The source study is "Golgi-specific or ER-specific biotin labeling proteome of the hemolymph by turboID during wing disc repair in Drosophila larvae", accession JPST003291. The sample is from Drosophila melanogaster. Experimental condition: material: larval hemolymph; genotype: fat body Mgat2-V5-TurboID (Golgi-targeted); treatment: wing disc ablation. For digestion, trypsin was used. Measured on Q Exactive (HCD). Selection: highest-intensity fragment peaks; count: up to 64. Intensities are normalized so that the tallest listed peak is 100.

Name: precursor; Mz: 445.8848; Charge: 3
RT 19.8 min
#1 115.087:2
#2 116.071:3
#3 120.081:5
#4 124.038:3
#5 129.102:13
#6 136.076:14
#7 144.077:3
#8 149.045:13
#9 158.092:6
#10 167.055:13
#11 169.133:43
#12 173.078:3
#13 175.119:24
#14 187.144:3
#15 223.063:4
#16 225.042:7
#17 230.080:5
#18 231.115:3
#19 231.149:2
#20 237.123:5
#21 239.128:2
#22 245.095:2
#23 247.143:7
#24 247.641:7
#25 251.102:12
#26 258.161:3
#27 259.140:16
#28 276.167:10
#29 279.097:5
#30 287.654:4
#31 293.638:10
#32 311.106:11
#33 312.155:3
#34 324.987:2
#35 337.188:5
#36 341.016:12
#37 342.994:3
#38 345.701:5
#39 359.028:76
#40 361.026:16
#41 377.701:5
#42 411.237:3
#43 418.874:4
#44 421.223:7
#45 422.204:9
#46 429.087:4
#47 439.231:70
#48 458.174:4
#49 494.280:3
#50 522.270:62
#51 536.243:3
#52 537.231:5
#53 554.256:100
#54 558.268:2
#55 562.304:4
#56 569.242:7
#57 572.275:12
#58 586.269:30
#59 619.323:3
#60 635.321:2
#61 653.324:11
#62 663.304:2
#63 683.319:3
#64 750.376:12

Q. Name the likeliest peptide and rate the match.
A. {"KFYM[Oxidation]PVDYTR": 0.99}

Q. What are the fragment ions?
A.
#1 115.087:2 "?"
#2 116.071:3 "?"
#3 120.081:5 "Imm-F"
#4 124.038:3 "?"
#5 129.102:13 "?"
#6 136.076:14 "Imm-Y"
#7 144.077:3 "?"
#8 149.045:13 "?"
#9 158.092:6 "y1-NH3+"
#10 167.055:13 "?"
#11 169.133:43 "?"
#12 173.078:3 "?"
#13 175.119:24 "y1+"
#14 187.144:3 "?"
#15 223.063:4 "?"
#16 225.042:7 "?"
#17 230.080:5 "?"
#18 231.115:3 "?"
#19 231.149:2 "?"
#20 237.123:5 "?"
#21 239.128:2 "?"
#22 245.095:2 "internal M[Oxidation]P"
#23 247.143:7 "?"
#24 247.641:7 "?"
#25 251.102:12 "internal DY-CO"
#26 258.161:3 "b2-H2O+"
#27 259.140:16 "?"
#28 276.167:10 "b2+"
#29 279.097:5 "internal DY"
#30 287.654:4 "?"
#31 293.638:10 "b4++"
#32 311.106:11 "internal YM[Oxidation]"
#33 312.155:3 "internal PVD"
#34 324.987:2 "?"
#35 337.188:5 "?"
#36 341.016:12 "?"
#37 342.994:3 "?"
#38 345.701:5 "?"
#39 359.028:76 "?"
#40 361.026:16 "?"
#41 377.701:5 "?"
#42 411.237:3 "a3+"
#43 418.874:4 "?"
#44 421.223:7 "b3-H2O+"
#45 422.204:9 "b3-NH3+"
#46 429.087:4 "?"
#47 439.231:70 "b3+"
#48 458.174:4 "internal FYM[Oxidation]"
#49 494.280:3 "?"
#50 522.270:62 "b4-CH4SO+"
#51 536.243:3 "y4-H2O+"
#52 537.231:5 "y4-NH3+"
#53 554.256:100 "y4+"
#54 558.268:2 "?"
#55 562.304:4 "?"
#56 569.242:7 "b4-NH3+"
#57 572.275:12 "?"
#58 586.269:30 "b4+"
#59 619.323:3 "b5-CH4SO+"
#60 635.321:2 "?"
#61 653.324:11 "y5+"
#62 663.304:2 "?"
#63 683.319:3 "b5+"
#64 750.376:12 "y6+"

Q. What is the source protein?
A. Larval serum protein 1 beta chain (Lsp1beta, P11996), residues 267 to 276; the same sequence is also encoded elsewhere (other genes: 1).

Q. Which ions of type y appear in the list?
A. y1, y4, y5 and y6.

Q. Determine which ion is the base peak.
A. The peak at m/z 554.256 is y4+: the last 4 residues (DYTR), charge 1+.